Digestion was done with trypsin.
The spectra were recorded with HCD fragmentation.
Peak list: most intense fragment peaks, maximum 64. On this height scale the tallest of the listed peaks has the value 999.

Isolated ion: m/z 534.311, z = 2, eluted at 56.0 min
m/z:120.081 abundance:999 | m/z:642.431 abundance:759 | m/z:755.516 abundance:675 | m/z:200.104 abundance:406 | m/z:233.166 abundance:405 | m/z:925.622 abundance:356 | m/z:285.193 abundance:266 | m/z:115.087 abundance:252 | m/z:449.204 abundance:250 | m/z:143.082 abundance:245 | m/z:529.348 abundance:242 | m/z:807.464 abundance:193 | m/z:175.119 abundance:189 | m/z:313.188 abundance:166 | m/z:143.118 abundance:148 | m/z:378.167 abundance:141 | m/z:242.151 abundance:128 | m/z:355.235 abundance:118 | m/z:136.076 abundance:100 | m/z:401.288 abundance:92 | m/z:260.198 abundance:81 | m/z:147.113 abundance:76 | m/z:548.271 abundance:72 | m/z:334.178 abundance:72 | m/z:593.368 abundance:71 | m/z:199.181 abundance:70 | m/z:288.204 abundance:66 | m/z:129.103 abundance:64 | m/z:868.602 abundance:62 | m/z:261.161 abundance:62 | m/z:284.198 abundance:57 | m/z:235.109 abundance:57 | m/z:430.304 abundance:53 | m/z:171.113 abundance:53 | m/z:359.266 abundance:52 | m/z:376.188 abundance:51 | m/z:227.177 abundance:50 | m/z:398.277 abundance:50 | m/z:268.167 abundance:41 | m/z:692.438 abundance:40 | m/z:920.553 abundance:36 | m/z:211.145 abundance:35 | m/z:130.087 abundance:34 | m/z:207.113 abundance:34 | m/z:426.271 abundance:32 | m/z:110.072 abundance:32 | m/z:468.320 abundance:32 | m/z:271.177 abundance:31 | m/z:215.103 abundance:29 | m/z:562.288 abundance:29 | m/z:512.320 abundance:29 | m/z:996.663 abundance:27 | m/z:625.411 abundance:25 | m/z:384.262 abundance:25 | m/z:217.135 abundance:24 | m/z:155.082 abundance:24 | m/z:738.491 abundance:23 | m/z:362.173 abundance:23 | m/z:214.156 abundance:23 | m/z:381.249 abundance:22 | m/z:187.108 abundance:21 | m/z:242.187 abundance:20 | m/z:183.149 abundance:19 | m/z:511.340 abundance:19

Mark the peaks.
120.081 Imm-F; 129.103 y1-H2O; 130.087 y1-NH3; 136.076 Imm-Y; 147.113 y1; 233.166 a2; 242.187 y2-H2O; 260.198 y2; 261.161 b2; 284.198 int(AVL); 334.178 int(VYA); 359.266 y3; 376.188 b3; 378.167 int(DVY); 430.304 y4; 449.204 int(DVYA); 593.368 y5; 692.438 y6; 807.464 y7; 920.553 y8

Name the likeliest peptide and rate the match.
FLDVYAVLK [99%]

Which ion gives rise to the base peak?
The peak at m/z 120.081 belongs to Imm-F, i.e. the immonium ion of phenylalanine.

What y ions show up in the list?
y1, y2, y3, y4, y5, y6, y7 and y8.